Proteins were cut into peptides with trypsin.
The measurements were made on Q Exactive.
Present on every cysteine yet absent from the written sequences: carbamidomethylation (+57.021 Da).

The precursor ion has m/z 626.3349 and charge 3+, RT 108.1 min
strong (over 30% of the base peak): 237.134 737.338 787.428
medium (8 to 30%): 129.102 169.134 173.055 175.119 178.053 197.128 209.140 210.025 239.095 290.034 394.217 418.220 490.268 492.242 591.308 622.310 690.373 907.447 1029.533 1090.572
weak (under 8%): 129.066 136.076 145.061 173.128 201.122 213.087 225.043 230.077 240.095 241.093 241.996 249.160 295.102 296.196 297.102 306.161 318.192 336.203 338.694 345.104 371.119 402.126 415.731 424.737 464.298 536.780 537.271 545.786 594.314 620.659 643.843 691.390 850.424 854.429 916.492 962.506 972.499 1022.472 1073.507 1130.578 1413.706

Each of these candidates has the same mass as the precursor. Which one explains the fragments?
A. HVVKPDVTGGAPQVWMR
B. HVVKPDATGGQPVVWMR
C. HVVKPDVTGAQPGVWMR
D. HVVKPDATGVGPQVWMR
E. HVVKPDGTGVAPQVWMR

(B)

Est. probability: 0.99
Ions assigned:
ion	m/z
y1 +R	175.12
y2 +M	306.16
y3 +W	492.24
y4 +V	591.31
y5 +V	690.37
y6 +P	787.43
y6^2+	394.22
y8 +GQ	972.50
y9 +G	1029.53
y10 +T	1130.58
y13 +PDA	1413.71
b2 +HV	237.13
b3 +V	336.20
b4 +K	464.30
b6^2+ +PD	338.69
b8^2+ +AT	424.74
b10 +GG	962.51
b11 +Q	1090.57
b11^2+	545.79
b12^2+ +P	594.31
b13^2+ +V	643.84
b3-H2O	318.19
b8-H2O^2+	415.73
b11-H2O^2+	536.78
b11-NH3^2+	537.27
a2	209.14
parent-NH3^3+	620.66
int PV-CO	169.13
int PV	197.13
int PD	213.09
int PVV	296.20